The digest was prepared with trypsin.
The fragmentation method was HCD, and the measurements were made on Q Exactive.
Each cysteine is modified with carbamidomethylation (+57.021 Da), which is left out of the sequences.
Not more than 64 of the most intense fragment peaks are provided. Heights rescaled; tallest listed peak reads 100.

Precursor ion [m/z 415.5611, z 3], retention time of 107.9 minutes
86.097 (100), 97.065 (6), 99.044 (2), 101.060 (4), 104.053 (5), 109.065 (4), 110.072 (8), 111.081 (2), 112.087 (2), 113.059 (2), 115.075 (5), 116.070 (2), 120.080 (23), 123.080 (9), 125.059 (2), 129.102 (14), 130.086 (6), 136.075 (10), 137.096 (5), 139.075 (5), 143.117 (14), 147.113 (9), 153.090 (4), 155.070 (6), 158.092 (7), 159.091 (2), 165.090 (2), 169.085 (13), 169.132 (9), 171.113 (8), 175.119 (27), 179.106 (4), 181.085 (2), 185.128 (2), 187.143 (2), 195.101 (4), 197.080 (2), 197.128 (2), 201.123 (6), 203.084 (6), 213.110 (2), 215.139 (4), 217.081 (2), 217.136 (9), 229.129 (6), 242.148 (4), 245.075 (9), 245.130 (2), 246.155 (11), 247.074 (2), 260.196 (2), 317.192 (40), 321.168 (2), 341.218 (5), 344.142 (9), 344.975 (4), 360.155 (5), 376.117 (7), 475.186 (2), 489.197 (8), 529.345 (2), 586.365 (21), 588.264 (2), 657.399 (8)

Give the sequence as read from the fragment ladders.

Since the precursor at m/z 415.5611 has charge 3+, its neutral mass is 1243.661 Da.

y series, read from the C-terminus, starting from water plus a proton (19.018):
y1 175.119: +156.101 = R
y2 246.155: +71.036 = A
y3 317.192: +71.037 = A
y5 529.345: +212.153 = perhaps L/I + V (order unknown)
y6 586.365: +57.020 = G
y7 657.399: +71.034 = A
Final y -> MH+: 587.27 = an unread stretch

b ions: N-terminus first, starting mass one proton (1.007):
b2 245.130: +244.123 = perhaps F + P, or L/I + M (order unknown)
b3 360.155: +115.025 = D
b4 489.197: +129.042 = E
b5 588.264: +99.067 = V

These singly charged ions give only part of the sequence: [244.123 Da]DEVAG[212.153 Da]AAR.

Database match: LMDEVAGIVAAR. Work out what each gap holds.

- LM: calculated 244.125, observed 244.123
- IV: calculated 212.152, observed 212.153
Peptide mass: 1243.659 Da (calculated).

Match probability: 99%
Peaks accounted for: {"y1": 175.119, "y2": 246.155, "y3": 317.192, "y5": 529.345, "y6": 586.365, "y7": 657.399, "b2": 245.130, "b3": 360.155, "b4": 489.197, "b5": 588.264, "y1-NH3": 158.092, "y2-NH3": 229.129, "a2": 217.136, "VA-CO internal": 143.117, "VA internal": 171.113, "DE-CO internal": 217.081, "AGI internal": 242.148, "DE internal": 245.075, "MD internal": 247.074, "VAGI internal": 341.218, "DEV internal": 344.142, "MDE internal": 376.117, "MDEV internal": 475.186, "immonium L/I": 86.097, "immonium M": 104.053, "immonium R-NH3": 112.087}